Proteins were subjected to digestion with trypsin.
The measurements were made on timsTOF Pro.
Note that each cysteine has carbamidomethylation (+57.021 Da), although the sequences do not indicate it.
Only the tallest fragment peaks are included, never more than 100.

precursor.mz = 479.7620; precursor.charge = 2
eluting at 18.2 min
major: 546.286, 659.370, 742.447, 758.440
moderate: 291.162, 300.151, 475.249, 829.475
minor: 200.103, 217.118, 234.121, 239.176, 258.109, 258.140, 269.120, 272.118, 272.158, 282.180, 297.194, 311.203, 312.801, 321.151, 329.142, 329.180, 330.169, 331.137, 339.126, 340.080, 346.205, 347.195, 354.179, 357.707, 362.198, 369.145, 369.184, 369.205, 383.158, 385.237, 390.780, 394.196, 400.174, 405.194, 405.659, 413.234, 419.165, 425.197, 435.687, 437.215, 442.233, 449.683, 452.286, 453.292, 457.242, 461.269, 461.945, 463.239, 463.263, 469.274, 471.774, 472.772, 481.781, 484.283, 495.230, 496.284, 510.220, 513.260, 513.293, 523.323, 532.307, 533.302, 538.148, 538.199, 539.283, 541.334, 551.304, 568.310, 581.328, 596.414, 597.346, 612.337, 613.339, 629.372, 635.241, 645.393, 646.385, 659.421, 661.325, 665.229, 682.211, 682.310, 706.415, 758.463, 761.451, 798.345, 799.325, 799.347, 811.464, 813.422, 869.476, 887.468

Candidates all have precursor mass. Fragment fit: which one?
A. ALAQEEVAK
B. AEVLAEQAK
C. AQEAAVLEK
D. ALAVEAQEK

Final answer: B, AEVLAEQAK.

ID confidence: secure, 99%
Marked peaks:
659.370 → y6
758.440 → y7
546.286 → y5
300.151 → b3
475.249 → y4
329.142 → internal-AEQ
869.476 → y8-H2O
413.234 → b4
484.283 → b5
272.158 → a3
457.242 → y4-H2O
329.180 → y3-NH3
887.468 → y8
346.205 → y3